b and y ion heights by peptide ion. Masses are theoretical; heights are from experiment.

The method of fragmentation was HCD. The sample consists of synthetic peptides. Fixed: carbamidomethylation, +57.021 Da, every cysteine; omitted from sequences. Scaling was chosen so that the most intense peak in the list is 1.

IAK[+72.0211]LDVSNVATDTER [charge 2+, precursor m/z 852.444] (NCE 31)
175.119 : 0.314 (y1)
185.128 : 0.055 (b2)
304.162 : 0.014 (y2)
385.245 : 1.000 (b3)
405.209 : 0.234 (y3)
453.220 : 0.025 (y8(2+))
498.329 : 0.039 (b4)
520.236 : 0.018 (y4)
613.356 : 0.123 (b5)
621.284 : 0.195 (y5)
692.321 : 0.256 (y6)
712.424 : 0.024 (b6)
791.389 : 0.078 (y7)
799.456 : 0.041 (b7)
905.432 : 0.056 (y8)
992.464 : 0.684 (y9)
1091.533 : 0.137 (y10)
1206.560 : 0.683 (y11)
1319.644 : 0.618 (y12)

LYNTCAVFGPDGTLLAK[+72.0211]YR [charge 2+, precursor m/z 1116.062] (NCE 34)
175.119 : 0.177 (y1)
277.155 : 0.118 (b2)
338.182 : 0.106 (y2)
391.198 : 0.082 (b3)
492.245 : 0.056 (b4)
538.298 : 0.106 (y3)
609.336 : 0.151 (y4)
722.420 : 0.080 (y5)
835.504 : 0.071 (y6)
936.551 : 0.028 (y7)
993.573 : 0.710 (y8)
1108.600 : 0.040 (y9)
1205.652 : 0.455 (y10)
1262.674 : 1.000 (y11)
1409.742 : 0.956 (y12)
1508.811 : 0.271 (y13)
1579.848 : 0.154 (y14)

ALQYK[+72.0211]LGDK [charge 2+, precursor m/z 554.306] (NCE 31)
147.113 : 0.301 (y1)
185.128 : 0.608 (b2)
262.140 : 0.128 (y2)
313.187 : 0.274 (b3)
316.684 : 0.017 (y5(2+))
319.161 : 0.622 (y3)
395.229 : 0.004 (b6(2+))
398.216 : 0.008 (y6(2+))
432.245 : 0.653 (y4)
462.245 : 0.109 (y7(2+))
518.787 : 0.046 (y8(2+))
632.361 : 0.504 (y5)
676.366 : 0.037 (b5)
789.451 : 0.003 (b6)
795.425 : 1.000 (y6)
846.472 : 0.002 (b7)
923.483 : 0.653 (y7)
1036.567 : 0.002 (y8)

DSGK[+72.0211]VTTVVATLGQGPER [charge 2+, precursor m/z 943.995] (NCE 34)
175.119 : 0.495 (y1)
203.066 : 0.049 (b2)
401.214 : 0.066 (y3)
458.236 : 0.158 (y4)
460.204 : 0.492 (b4)
559.272 : 0.110 (b5)
643.316 : 0.357 (y6)
756.400 : 0.112 (y7)
857.448 : 0.308 (y8)
928.485 : 0.561 (y9)
1027.553 : 0.938 (y10)
1126.621 : 0.482 (y11)
1131.589 : 0.061 (b11)
1227.669 : 0.456 (y12)
1328.717 : 1.000 (y13)
1427.785 : 0.516 (y14)

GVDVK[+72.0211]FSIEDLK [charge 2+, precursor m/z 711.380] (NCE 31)
147.113 : 0.378 (y1)
157.097 : 0.800 (b2)
260.197 : 0.288 (y2)
272.124 : 0.896 (b3)
371.193 : 0.232 (b4)
375.224 : 0.181 (y3)
426.229 : 0.077 (y7(2+))
504.266 : 0.191 (y4)
524.271 : 0.035 (b9(2+))
526.287 : 0.116 (y8(2+))
571.309 : 0.087 (b5)
575.821 : 0.060 (y9(2+))
617.350 : 0.121 (y5)
638.327 : 0.039 (b11(2+))
704.383 : 0.563 (y6)
851.451 : 1.000 (y7)
918.493 : 0.008 (b8)
1047.536 : 0.017 (b9)
1051.567 : 0.592 (y8)
1150.635 : 0.094 (y9)
1162.563 : 0.003 (b10)
1265.662 : 0.199 (y10)

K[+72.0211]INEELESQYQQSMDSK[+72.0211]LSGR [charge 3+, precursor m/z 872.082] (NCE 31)
175.119 : 1.000 (y1)
232.140 : 0.465 (y2)
314.207 : 0.325 (b2)
319.172 : 0.915 (y3)
343.671 : 0.045 (b5(2+))
400.213 : 0.020 (b6(2+))
417.719 : 0.019 (y7(2+))
428.250 : 0.323 (b3)
432.257 : 0.704 (y4)
464.735 : 0.072 (b7(2+))
508.251 : 0.019 (b8(2+))
526.756 : 0.032 (y9(2+))
557.293 : 0.277 (b4)
632.373 : 0.157 (y5)
653.812 : 0.160 (b10(2+))
686.336 : 0.605 (b5)
719.405 : 0.405 (y6)
736.346 : 0.059 (y12(2+))
781.870 : 0.016 (b12(2+))
799.420 : 0.250 (b6)
825.386 : 0.020 (b13(2+))
834.432 : 0.670 (y7)
928.462 : 0.246 (b7)
965.472 : 0.449 (y8)
1015.494 : 0.030 (b8)
1052.504 : 0.754 (y9)
1143.553 : 0.253 (b9)
1180.563 : 0.574 (y10)
1308.621 : 0.112 (y11)
1434.675 : 0.008 (b11)
1471.685 : 0.006 (y12)
1599.743 : 0.010 (y13)

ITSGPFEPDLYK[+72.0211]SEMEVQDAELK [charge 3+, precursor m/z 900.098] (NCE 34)
147.113 : 0.291 (y1)
215.139 : 0.147 (b2)
260.197 : 0.421 (y2)
288.155 : 0.113 (y5(2+))
302.171 : 0.028 (b3)
352.185 : 0.021 (y6(2+))
359.193 : 0.038 (b4)
389.239 : 0.184 (y3)
401.719 : 0.016 (y7(2+))
460.277 : 0.457 (y4)
531.760 : 0.023 (y9(2+))
575.304 : 0.506 (y5)
603.314 : 0.078 (b6)
703.362 : 0.601 (y6)
710.853 : 0.025 (b12(2+))
732.356 : 0.471 (b7)
739.856 : 0.026 (y12(2+))
802.430 : 0.757 (y7)
829.409 : 0.046 (b8)
877.930 : 0.034 (y14(2+))
931.473 : 0.825 (y8)
944.436 : 0.173 (b9)
983.969 : 0.061 (y16(2+))
1057.520 : 0.272 (b10)
1062.496 : 0.746 (b18(2+))
1062.514 : 0.746 (y9)
1191.556 : 0.363 (y10)
1220.583 : 0.332 (b11)
1242.578 : 0.027 (y21(2+))
1278.588 : 1.000 (y11)
1420.699 : 0.058 (b12)
1478.704 : 0.177 (y12)
1641.768 : 0.044 (y13)

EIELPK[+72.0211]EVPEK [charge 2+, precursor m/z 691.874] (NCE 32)
147.113 : 0.184 (y1)
243.134 : 0.392 (b2)
276.155 : 0.086 (y2)
372.177 : 0.393 (b3)
373.208 : 0.694 (y3)
449.748 : 0.484 (y7(2+))
456.240 : 0.022 (b7(2+))
472.277 : 0.165 (y4)
485.261 : 0.035 (b4)
506.290 : 0.060 (y8(2+))
554.300 : 0.060 (b9(2+))
570.811 : 0.003 (y9(2+))
582.313 : 0.002 (b5)
601.319 : 0.111 (y5)
627.353 : 0.032 (y10(2+))
801.435 : 0.041 (y6)
898.488 : 1.000 (y7)
911.472 : 0.005 (b7)
1010.540 : 0.022 (b8)
1011.572 : 0.171 (y8)
1107.593 : 0.008 (b9)
1140.615 : 0.169 (y9)